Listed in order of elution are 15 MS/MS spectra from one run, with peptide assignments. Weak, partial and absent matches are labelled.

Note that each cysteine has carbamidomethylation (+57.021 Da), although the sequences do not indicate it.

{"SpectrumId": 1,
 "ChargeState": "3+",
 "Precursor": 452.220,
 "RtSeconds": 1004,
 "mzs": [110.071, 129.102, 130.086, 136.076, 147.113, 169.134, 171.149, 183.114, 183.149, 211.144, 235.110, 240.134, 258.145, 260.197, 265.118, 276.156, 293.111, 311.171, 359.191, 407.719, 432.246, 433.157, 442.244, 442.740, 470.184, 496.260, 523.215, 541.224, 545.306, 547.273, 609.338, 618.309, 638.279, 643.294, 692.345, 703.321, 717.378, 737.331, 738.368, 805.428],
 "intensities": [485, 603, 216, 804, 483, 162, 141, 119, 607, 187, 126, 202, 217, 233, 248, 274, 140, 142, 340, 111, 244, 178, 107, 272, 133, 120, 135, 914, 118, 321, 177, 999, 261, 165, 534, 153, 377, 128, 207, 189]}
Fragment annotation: y1-H2O = 129.10, y1-NH3 = 130.09, y1 = 147.11, b2 = 240.13, y2-H2O = 258.15, y2 = 276.16, y7^2 = 359.19, y8^2 = 407.72, y4 = 432.25, b4 = 470.18, b5-H2O = 523.22, b5 = 541.22, y5 = 547.27, y6 = 618.31, b6 = 638.28, y7 = 717.38
Putative peptide: [Glu->pyro-Glu]-EKDDAPVADGVEK
Reliability: medium

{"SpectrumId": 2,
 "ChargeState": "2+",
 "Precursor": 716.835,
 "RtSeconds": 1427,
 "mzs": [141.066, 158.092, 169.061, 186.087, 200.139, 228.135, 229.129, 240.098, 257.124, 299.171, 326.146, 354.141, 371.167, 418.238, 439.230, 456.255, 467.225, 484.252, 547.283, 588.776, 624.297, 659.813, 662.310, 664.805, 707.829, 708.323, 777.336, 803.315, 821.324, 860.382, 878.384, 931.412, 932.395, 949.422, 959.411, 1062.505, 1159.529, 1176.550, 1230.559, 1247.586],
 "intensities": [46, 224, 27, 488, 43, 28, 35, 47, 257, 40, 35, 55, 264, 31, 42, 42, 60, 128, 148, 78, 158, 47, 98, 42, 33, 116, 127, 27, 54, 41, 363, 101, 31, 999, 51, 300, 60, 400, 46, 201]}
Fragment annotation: a2 = 158.09, b2-NH3 = 169.06, b2 = 186.09, internal NI-CO = 200.14, internal NI = 228.14, a3 = 229.13, b3-NH3 = 240.10, b3 = 257.12, internal ANI = 299.17, b4-NH3 = 354.14, b4 = 371.17, y3 = 418.24, a5 = 456.26, b5-NH3 = 467.23, b5 = 484.25, y4 = 547.28, y10^2 = 588.78, y11^2 = 624.30, y12^2 = 659.81, y5 = 662.31, precursor-H2O^2 = 707.83, precursor-NH3^2 = 708.32, y6 = 777.34, y7-H2O = 860.38, y7 = 878.38, y8-H2O = 931.41, y8-NH3 = 932.40, y8 = 949.42, y9 = 1062.51, y10-NH3 = 1159.53, y10 = 1176.55, y11-NH3 = 1230.56, y11 = 1247.59
Putative peptide: NAANIATDDERDK
Reliability: high
Specificity: one end was not made by the enzyme

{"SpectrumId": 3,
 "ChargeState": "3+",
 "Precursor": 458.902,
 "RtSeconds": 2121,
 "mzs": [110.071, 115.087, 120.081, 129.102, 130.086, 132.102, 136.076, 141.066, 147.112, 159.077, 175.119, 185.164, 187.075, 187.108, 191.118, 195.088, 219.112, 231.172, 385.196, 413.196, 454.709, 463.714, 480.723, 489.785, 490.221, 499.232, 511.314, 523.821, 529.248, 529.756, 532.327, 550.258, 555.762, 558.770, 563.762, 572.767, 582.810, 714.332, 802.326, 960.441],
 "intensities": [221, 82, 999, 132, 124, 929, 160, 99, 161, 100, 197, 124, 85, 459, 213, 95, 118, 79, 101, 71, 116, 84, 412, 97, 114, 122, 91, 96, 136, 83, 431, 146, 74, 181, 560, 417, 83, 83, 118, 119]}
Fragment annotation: Imm-H = 110.07, Imm-F = 120.08, y1 = 132.10, internal SV = 187.11, a2 = 191.12, b2 = 219.11, y2 = 231.17, b8^2 = 480.72, b9^2 = 529.25, b10-H2O^2 = 563.76, b10^2 = 572.77, b8 = 960.44
Putative peptide: FAGH[Oxidation]NFRNPSVL
Reliability: very low

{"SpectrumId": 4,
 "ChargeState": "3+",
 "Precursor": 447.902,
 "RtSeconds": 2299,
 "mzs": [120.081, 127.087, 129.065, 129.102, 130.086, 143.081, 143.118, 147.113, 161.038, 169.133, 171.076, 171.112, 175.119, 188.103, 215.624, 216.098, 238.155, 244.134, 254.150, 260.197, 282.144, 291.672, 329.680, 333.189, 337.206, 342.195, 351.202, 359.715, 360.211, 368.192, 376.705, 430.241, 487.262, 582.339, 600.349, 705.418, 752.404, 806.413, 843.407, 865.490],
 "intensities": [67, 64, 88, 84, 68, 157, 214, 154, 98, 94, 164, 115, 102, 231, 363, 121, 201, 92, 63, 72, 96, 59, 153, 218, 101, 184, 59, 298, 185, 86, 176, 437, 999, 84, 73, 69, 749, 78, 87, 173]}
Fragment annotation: internal GI-CO = 143.12, internal GI = 171.11, y1 = 175.12, a2 = 188.10, y4^2 = 215.62, b2 = 216.10, y5^2 = 244.13, internal T[Dehydrated]IG = 254.15, y6-H2O^2 = 291.67, y3 = 333.19, y7^2 = 342.20, internal T[Dehydrated]IGP = 351.20, b4-H2O = 368.19, y4 = 430.24, y5 = 487.26, y6-H2O = 582.34, y6 = 600.35, y8 = 843.41
Putative peptide: NTGIICT[Dehydrated]IGPASR
Reliability: medium

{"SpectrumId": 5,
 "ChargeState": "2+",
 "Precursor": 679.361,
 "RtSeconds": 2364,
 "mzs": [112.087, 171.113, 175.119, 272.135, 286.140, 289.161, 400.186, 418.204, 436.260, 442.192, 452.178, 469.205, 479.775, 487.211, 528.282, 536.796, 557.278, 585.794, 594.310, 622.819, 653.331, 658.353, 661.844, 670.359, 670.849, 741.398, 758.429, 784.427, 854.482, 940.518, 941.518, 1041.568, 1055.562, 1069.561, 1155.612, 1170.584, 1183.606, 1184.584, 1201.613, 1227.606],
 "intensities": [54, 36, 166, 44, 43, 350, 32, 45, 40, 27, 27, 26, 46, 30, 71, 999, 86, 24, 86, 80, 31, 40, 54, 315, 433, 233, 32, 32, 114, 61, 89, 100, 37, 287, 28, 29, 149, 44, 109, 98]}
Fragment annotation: Imm-R-NH3 = 112.09, b2 = 171.11, y1 = 175.12, y2-NH3 = 272.14, b3 = 286.14, y2 = 289.16, b4 = 400.19, y3 = 418.20, y7^2 = 436.26, b5-H2O = 469.21, y8^2 = 479.78, b5 = 487.21, y9-NH3^2 = 528.28, y9^2 = 536.80, y4-NH3 = 557.28, y10-NH3^2 = 585.79, y10^2 = 594.31, y11^2 = 622.82, b7-H2O = 653.33, precursor-H2O^2 = 670.36, precursor-NH3^2 = 670.85, y6-NH3 = 741.40, y6 = 758.43, b8 = 784.43, y7-NH3 = 854.48, b9 = 940.52, y8-NH3 = 941.52, a10 = 1041.57, y9-NH3 = 1055.56, b10 = 1069.56, a11 = 1155.61, y10-NH3 = 1170.58, b11 = 1183.61, y11-NH3 = 1227.61
Putative peptide: LGDNSLAIRENR
Reliability: high
Specificity: one end was not made by the enzyme

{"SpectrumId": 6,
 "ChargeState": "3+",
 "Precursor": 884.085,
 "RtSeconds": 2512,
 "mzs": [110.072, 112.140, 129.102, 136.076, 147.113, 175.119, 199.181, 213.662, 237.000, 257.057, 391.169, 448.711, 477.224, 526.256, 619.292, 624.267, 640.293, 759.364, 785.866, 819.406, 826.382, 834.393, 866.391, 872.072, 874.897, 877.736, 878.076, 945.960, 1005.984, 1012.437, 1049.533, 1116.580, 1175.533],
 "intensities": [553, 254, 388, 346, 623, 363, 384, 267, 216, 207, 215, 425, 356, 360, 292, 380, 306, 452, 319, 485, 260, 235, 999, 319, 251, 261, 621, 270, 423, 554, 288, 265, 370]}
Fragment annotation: Imm-H = 110.07, Imm-Y = 136.08, y1 = 175.12, b8^2 = 448.71, y4 = 526.26, y5-NH3 = 624.27, b7 = 759.36, b15^2 = 819.41, precursor-H2O^3 = 877.74, precursor-NH3^3 = 878.08, y16^2 = 945.96, y8 = 1012.44, y9 = 1175.53
Putative peptide: RGTESLDHLAGLSHYYHADTSYR selected as M+1
Reliability: medium

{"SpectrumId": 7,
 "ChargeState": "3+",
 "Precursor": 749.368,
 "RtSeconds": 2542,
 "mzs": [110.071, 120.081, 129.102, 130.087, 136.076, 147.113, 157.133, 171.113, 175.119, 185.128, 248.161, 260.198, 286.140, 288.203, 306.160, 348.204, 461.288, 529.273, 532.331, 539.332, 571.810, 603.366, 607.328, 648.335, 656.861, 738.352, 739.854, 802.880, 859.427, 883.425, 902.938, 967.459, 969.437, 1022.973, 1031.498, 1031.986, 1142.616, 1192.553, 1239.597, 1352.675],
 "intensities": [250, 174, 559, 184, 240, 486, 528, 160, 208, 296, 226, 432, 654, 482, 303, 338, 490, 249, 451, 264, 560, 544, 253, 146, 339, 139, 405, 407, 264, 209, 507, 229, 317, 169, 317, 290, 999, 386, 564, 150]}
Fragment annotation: a2 = 157.13, y1 = 175.12, b2 = 185.13, internal GLN[Deamidated] = 286.14, y2 = 288.20, y6 = 648.34, y13^2 = 738.35, y14^2 = 802.88, y15^2 = 859.43, y16^2 = 902.94, y18-NH3^2 = 1022.97, y18^2 = 1031.50
Putative peptide: AIEQSIEQEEGLN[Deamidated]RSSADLR
Reliability: very low
Competing matches: AIEQSIEQ[Deamidated]EEGLNRSSADLR (very low)
Too few site-determining ions to place the modification firmly.

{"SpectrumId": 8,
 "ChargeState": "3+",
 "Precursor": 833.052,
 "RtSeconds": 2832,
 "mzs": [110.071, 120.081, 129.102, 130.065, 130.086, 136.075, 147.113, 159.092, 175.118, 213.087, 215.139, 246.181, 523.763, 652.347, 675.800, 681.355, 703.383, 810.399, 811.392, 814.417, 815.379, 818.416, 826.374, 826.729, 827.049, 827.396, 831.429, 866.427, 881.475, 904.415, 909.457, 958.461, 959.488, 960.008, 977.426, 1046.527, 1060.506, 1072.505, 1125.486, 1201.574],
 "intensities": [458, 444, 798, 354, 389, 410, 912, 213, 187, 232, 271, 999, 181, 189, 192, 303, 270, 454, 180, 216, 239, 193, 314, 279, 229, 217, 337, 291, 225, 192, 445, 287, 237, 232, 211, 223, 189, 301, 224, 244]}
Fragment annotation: Imm-H = 110.07, y1-H2O = 129.10, y1-NH3 = 130.09, Imm-Y = 136.08, y1 = 147.11, Imm-W = 159.09, internal PD = 213.09, b2 = 215.14, y2 = 246.18, b6 = 681.36, b7 = 810.40, precursor-H2O^3 = 827.05, y15^2 = 977.43, b10 = 1201.57
Putative peptide: LTESLHEVYEPDW[Dioxidation]YGREDVK
Reliability: fairly high

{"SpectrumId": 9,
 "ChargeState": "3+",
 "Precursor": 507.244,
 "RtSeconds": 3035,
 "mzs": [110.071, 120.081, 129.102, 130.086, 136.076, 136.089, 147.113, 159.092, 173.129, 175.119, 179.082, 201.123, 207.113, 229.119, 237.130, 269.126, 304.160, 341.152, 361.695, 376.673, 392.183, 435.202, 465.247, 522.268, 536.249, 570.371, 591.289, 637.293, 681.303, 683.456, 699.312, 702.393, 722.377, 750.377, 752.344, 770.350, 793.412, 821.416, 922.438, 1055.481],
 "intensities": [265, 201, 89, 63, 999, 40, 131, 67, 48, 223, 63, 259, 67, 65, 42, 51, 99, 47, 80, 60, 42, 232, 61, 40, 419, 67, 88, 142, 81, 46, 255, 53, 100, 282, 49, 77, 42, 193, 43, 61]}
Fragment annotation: Imm-H = 110.07, Imm-Y = 136.08, y1 = 175.12, a2 = 201.12, b2 = 229.12, y2 = 304.16, y5-H2O^2 = 341.15, y6-H2O^2 = 376.67, y3 = 435.20, b4 = 465.25, y4 = 536.25, b6 = 637.29, y5-H2O = 681.30, y5 = 699.31, b7 = 750.38, y6-H2O = 752.34, y6 = 770.35, b8 = 821.42, y8-H2O = 922.44, y9 = 1055.48
Putative peptide: DIVHS[Formyl]GLAYTMER
Reliability: fairly high

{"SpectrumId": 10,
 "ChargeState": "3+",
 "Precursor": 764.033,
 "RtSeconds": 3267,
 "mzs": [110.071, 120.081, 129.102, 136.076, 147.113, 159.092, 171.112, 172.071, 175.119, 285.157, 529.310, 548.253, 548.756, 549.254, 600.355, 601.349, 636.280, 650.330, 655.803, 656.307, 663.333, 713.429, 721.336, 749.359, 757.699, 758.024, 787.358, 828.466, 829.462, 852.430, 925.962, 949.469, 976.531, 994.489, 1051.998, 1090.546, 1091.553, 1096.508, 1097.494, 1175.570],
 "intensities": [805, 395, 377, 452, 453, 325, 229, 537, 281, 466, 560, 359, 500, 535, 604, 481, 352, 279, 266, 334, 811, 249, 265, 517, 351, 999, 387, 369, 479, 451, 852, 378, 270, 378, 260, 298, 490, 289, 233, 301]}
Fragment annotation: Imm-H = 110.07, Imm-F = 120.08, Imm-W = 159.09, y1 = 175.12, b8-H2O^2 = 548.76, b8-NH3^2 = 549.25, y5 = 636.28, y16^3 = 663.33, b11^2 = 721.34, y6 = 749.36, precursor-H2O^3 = 757.70, precursor-NH3^3 = 758.02, y14^2 = 852.43, y15^2 = 925.96, y8 = 949.47, y16^2 = 994.49, y17^2 = 1052.00, b8-H2O = 1096.51, b8-NH3 = 1097.49, y10 = 1175.57
Putative peptide: WDHFQRPFPETVLMDQSR selected as M+1
Reliability: high

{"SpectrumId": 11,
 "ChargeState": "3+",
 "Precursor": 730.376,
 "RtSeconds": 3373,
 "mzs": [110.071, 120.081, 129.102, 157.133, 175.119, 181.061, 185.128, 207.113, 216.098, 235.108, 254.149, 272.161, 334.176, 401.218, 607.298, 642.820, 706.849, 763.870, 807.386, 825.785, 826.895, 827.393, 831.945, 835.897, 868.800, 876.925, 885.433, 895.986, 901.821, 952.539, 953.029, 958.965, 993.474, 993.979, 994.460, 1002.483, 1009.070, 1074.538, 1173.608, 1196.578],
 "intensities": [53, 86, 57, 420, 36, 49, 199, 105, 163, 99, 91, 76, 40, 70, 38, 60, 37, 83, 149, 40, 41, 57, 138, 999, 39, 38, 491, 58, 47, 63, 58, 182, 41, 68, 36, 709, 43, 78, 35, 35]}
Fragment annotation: Imm-F = 120.08, a2 = 157.13, y1 = 175.12, b2 = 185.13, internal SF-CO = 207.11, internal SF = 235.11, b3-H2O = 254.15, b3 = 272.16, internal SFV = 334.18, b4-H2O = 401.22, y10^2 = 607.30, y11^2 = 642.82, y15-H2O^2 = 826.90, y15-NH3^2 = 827.39, y16-NH3^2 = 876.93, y16^2 = 885.43, y17^2 = 958.97, y18-NH3^2 = 993.98, y18^2 = 1002.48, y10-NH3 = 1196.58
Putative peptide: AISFVGSNKAGEYIFERGSR selected as M+1
Reliability: fairly high

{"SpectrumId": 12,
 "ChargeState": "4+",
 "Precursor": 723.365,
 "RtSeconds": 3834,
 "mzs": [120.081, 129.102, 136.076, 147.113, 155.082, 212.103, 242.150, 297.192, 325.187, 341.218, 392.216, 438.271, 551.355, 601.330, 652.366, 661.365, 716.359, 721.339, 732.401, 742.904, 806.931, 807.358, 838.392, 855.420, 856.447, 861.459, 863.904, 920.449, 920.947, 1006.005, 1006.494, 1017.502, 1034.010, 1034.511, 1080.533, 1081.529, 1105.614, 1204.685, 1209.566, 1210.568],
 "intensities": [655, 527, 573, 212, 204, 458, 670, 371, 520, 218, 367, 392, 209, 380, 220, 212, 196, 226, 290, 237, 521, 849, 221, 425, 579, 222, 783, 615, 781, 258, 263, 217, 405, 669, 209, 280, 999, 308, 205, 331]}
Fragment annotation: Imm-F = 120.08, y1-H2O = 129.10, Imm-Y = 136.08, y1 = 147.11, b3 = 341.22, b6 = 732.40, y14-NH3^2 = 855.42, y7-NH3 = 861.46, y9 = 1105.61, y10 = 1204.69
Putative peptide: LNLYLDSVNESQFCVNIPTVRDYK selected as M+3
Reliability: low

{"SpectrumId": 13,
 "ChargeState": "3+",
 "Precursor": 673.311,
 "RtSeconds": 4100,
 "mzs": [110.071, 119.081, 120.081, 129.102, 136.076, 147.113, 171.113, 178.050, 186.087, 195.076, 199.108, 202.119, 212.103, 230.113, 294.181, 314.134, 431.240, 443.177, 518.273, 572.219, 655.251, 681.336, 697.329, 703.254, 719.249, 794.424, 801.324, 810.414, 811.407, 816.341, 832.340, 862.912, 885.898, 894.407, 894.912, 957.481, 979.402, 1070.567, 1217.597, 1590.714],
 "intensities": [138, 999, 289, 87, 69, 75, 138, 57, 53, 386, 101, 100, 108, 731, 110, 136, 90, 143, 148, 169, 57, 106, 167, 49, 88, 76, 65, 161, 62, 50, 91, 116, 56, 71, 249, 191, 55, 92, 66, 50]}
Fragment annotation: Imm-H = 110.07, Imm-F = 120.08, y1-H2O = 129.10, Imm-Y = 136.08, y1 = 147.11, internal PT-CO = 171.11, internal PT = 199.11, a2 = 202.12, b2-H2O = 212.10, b2 = 230.11, y2 = 294.18, internal PTD = 314.13, y3 = 431.24, internal PTDE = 443.18, y4 = 518.27, internal PTDEE = 572.22, b6-NH3 = 655.25, y5 = 681.34, y6 = 794.42, b7 = 801.32, y14-H2O^2 = 885.90, y14^2 = 894.91, y9 = 1217.60, y12 = 1590.71
Putative peptide: TQPTDEEM[Dioxidation]LFIYSHFK
Reliability: fairly high

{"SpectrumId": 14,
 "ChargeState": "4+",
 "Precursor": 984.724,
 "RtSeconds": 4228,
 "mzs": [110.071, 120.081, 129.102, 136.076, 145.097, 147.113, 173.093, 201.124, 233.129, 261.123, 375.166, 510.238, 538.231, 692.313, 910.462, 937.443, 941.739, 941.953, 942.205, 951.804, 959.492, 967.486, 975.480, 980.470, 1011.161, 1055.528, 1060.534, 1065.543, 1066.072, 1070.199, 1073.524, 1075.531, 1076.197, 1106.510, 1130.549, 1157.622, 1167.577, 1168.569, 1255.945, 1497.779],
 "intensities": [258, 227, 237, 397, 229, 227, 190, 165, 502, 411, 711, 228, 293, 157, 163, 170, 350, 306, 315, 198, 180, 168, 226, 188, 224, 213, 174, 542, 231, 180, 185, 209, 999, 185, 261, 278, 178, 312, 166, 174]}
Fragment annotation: Imm-H = 110.07, y1-H2O = 129.10, Imm-Y = 136.08, a2 = 145.10, y1 = 147.11, b2 = 173.09, internal PYN = 375.17, internal PYNY = 538.23, b6-H2O = 692.31, y17^2 = 959.49, precursor-NH3^4 = 980.47, y19^2 = 1065.54, y29^3 = 1076.20, y30^3 = 1130.55, y10 = 1157.62, y31^3 = 1168.57, y13 = 1497.78
Putative peptide: ATPYNYPVPVRDDGNM[Oxidation]PDVPSHPQDPLGPSLDW[Dioxidation]LK
Reliability: very low

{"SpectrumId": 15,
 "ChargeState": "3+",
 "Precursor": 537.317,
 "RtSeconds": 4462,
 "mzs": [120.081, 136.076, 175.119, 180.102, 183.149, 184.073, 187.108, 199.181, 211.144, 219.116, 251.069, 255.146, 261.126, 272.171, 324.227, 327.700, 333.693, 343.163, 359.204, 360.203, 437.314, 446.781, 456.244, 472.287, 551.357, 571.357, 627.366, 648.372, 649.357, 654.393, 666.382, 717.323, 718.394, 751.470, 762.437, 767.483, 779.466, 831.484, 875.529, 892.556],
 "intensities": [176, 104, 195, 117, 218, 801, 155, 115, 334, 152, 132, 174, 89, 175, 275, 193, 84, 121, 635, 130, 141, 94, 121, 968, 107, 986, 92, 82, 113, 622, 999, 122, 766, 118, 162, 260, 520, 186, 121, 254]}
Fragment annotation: y1 = 175.12, y3^2 = 180.10, a2 = 183.15, b2 = 211.14, y2-NH3 = 255.15, internal LM[Oxidation] = 261.13, y2 = 272.17, b3 = 324.23, internal LND = 343.16, y3 = 359.20, b4 = 437.31, internal LLND = 456.24, y4 = 472.29, b5 = 551.36, y5 = 571.36, b6-H2O = 648.37, b6-NH3 = 649.36, y6-CH4SO = 654.39, b6 = 666.38, y6 = 718.39, a7 = 751.47, b7-NH3 = 762.44, y7-CH4SO = 767.48, b7 = 779.47, y7 = 831.48, b8-NH3 = 875.53, b8 = 892.56
Putative peptide: PLLLNDLLM[Oxidation]VLSPR
Reliability: high

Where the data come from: Species listed for the study: Homo sapiens and Mus musculus. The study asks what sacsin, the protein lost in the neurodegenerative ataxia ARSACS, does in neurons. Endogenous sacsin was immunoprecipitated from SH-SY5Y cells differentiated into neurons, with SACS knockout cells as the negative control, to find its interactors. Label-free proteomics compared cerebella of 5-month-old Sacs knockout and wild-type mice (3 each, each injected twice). Sample details: strain: C57BL/6; material: cerebellum; genotype: Sacs knockout; extract: whole tissue lysate (8 M urea); method: Orbitrap Exploris 480. Cleaved with trypsin. Fragmentation was carried out by HCD.